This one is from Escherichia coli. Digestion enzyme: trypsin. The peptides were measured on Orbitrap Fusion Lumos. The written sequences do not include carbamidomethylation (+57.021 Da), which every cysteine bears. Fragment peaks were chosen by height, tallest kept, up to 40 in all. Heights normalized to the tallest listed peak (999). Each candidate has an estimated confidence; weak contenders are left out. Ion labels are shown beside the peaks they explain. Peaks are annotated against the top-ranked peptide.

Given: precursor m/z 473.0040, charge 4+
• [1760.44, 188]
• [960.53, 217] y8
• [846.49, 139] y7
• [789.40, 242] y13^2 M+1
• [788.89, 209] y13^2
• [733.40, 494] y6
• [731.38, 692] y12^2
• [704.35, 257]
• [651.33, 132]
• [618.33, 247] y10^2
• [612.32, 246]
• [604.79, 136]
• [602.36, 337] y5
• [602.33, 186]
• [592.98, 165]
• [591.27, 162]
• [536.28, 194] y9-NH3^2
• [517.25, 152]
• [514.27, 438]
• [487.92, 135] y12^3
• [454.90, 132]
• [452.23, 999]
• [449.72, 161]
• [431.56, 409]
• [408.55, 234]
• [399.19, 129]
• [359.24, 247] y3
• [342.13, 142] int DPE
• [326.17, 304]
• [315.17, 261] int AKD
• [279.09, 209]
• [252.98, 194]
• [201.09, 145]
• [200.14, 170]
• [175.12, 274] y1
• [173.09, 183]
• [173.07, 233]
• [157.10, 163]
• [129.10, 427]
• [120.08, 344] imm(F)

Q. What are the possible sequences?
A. IAKDPEFQNIMKDIAR
Conf.: 99%

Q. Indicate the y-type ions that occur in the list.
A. y1, y3, y5, y6, y7, y8, y10, y12 and y13.

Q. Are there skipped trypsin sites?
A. The count is 2, after K3 and K12.

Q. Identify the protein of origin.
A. Tail-specific protease (prc, P23865), residues 579 to 594.

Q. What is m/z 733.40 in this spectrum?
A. The ion observed at m/z 733.40 is y6. It represents the last 6 residues (MKDIAR), charge 1+.